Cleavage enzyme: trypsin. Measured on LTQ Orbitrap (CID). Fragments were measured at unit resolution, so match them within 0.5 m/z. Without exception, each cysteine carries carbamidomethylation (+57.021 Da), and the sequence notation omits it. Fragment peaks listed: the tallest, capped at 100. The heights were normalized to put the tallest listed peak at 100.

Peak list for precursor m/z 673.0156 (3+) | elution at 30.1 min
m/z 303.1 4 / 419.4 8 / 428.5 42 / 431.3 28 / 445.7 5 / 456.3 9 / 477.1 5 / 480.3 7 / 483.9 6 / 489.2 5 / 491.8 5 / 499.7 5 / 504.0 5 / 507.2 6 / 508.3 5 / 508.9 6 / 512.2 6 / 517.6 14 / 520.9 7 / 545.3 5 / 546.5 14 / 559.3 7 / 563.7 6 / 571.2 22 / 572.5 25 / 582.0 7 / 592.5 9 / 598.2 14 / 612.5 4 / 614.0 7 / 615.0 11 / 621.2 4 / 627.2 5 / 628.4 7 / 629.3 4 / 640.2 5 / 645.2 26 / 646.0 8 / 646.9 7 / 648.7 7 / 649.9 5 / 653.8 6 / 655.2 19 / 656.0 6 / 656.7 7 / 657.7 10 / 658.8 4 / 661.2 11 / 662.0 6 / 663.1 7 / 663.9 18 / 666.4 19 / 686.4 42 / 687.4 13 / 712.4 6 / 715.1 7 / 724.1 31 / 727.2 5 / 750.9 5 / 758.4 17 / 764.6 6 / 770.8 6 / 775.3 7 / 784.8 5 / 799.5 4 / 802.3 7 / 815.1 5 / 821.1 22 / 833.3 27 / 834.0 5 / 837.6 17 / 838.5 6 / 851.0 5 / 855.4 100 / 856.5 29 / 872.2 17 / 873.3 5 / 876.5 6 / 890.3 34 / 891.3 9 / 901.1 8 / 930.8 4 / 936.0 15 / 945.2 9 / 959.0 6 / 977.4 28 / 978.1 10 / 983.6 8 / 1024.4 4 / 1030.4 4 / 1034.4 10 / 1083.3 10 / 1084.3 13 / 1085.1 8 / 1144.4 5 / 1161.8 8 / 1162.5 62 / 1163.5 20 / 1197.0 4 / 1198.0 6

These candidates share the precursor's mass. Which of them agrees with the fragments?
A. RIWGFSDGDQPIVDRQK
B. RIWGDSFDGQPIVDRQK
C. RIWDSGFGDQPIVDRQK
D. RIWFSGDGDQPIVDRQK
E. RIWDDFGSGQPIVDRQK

Answer: E

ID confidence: 99%
Matched peaks: 428.5 [y7^2+ or a3]; 431.3 [y3]; 456.3 [b3]; 517.6 [b9^2+]; 520.9 [y9^2+]; 546.5 [y4]; 571.2 [b4]; 645.2 [y5]; 646.0 [y5 M+1]; 666.4 [y12^2+]; 686.4 [b5]; 687.4 [b5 M+1]; 724.1 [y13^2+]; 758.4 [y6]; 833.3 [b6]; 855.4 [y7]; 856.5 [y7 M+1]; 872.2 [b15^2+]; 890.3 [b7]; 891.3 [b7 M+1]; 936.0 [b16^2+]; 977.4 [b8]; 983.6 [y8]; 1034.4 [b9]; 1162.5 [b10]; 1163.5 [b10 M+1]